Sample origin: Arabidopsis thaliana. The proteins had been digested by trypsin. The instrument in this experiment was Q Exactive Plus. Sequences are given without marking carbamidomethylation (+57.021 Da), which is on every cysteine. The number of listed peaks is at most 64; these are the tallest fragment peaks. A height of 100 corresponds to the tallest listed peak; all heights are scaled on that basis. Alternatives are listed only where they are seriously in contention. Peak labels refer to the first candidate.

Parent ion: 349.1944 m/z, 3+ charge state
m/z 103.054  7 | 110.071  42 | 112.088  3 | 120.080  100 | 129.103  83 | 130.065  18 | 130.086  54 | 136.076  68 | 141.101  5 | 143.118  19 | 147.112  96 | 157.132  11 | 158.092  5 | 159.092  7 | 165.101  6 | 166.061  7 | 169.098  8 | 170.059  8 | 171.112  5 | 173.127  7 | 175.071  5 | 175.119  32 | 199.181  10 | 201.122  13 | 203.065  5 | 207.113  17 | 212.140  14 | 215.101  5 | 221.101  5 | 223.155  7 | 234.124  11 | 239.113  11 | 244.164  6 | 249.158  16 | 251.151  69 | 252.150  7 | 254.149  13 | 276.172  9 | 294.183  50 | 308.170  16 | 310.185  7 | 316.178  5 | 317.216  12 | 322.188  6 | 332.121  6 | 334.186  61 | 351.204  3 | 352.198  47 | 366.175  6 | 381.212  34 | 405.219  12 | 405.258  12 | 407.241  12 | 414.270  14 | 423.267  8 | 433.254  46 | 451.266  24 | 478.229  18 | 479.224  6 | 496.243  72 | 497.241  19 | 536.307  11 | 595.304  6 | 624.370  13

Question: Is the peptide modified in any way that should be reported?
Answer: None to report.

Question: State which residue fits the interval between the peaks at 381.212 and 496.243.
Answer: Delta = 115.031; match: aspartate (D) (residue mass 115.027).

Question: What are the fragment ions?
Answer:
| m/z | ion |
|---|---|
| 147.112 | y1+ |
| 294.183 | y2+ |
| 381.212 | y3+ |
| 496.243 | y4+ |
| 595.304 | y5+ |
| 251.151 | b2+ |
| 352.198 | b3+ |
| 451.266 | b4+ |
| 129.103 | y1-H2O+ |
| 130.086 | y1-NH3+ |
| 276.172 | y2-H2O+ |
| 478.229 | y4-H2O+ |
| 334.186 | b3-H2O+ |
| 433.254 | b4-H2O+ |
| 223.155 | a2+ |
| 173.127 | int TV-CO |
| 175.071 | int DS-CO |
| 201.122 | int TV |
| 203.065 | int DS |
| 215.101 | int VD |
| 239.113 | int HT |
| 110.071 | immonium H |
| 120.080 | immonium F |

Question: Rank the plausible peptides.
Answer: LHTVVDSFK
ID confidence: secure, 99%

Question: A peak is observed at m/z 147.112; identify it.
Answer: What appears at m/z 147.112 is y1+, namely the last residue (K), charge 1+.